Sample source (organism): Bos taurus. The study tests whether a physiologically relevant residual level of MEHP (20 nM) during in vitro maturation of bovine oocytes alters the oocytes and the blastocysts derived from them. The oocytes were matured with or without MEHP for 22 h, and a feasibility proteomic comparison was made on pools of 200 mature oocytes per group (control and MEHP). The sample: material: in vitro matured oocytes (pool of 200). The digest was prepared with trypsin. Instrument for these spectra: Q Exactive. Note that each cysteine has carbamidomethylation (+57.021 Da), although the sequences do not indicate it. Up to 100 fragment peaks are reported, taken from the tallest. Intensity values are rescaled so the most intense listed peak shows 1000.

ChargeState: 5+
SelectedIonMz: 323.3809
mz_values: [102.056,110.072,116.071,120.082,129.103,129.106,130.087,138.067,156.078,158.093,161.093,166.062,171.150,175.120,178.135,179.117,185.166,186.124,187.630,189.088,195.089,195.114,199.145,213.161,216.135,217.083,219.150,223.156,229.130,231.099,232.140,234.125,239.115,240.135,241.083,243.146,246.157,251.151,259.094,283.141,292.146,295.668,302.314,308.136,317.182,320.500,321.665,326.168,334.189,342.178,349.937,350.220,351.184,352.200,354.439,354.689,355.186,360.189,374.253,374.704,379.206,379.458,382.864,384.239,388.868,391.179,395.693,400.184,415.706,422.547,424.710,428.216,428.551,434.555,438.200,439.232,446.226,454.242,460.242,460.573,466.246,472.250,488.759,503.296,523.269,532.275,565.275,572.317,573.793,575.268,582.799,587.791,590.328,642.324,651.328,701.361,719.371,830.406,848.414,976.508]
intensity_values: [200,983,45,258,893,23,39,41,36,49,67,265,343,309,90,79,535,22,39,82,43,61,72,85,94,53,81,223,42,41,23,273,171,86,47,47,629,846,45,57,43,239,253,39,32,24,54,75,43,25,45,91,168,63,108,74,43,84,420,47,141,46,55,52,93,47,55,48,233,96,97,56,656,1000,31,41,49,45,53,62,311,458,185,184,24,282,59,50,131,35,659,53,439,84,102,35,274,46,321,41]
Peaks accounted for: 175.120 [y1], 246.157 [y2], 374.253 [y3], 187.630 [y3++], 503.296 [y4], 590.328 [y5], 295.668 [y5++], 719.371 [y6], 360.189 [y6++], 848.414 [y7], 424.710 [y7++], 976.508 [y8], 488.759 [y8++], 532.275 [y9++], 355.186 [y9+++], 582.799 [y10++], 388.868 [y10+++], 651.328 [y11++], 434.555 [y11+++], 472.250 [y12+++], 199.145 [b2], 158.093 [y1-NH3], 229.130 [y2-NH3], 179.117 [y3-NH3++], 243.146 [y4-H2O++], 572.317 [y5-H2O], 701.361 [y6-H2O], 351.184 [y6-H2O++], 830.406 [y7-H2O], 415.706 [y7-H2O++], 523.269 [y9-H2O++], 573.793 [y10-H2O++], 642.324 [y11-H2O++], 171.150 [a2], 161.093 [int. TS-CO], 185.166 [int. VL-CO], 189.088 [int. TS], 213.161 [int. VL], 216.135 [int. SK], 217.083 [int. ES], 223.156 [int. LH-CO], 231.099 [int. EE-CO], 239.115 [int. HT], 241.083 [int. EE-H2O], 251.151 [int. LH], 259.094 [int. EE], 317.182 [int. TSK], 334.189 [int. LHT-H2O], 350.220 [int. VLH], 352.200 [int. LHT], 439.232 [int. LHTS], 446.226 [int. TSKE], 454.242 [int. HTSK], 102.056 [Imm-E], 110.072 [Imm-H]
Possible sequences:
#1 VVLHTSKEESEKAR 99%
Formula: C68H117N21O24; Calculated monoisotopic mass: 1611.8580 Da; Precursor error: +6.2 ppm; Intensity explained: 69%; From protein: Protein-arginine deiminase (PADI6, A0AAA9TGP5); Organism: Bos taurus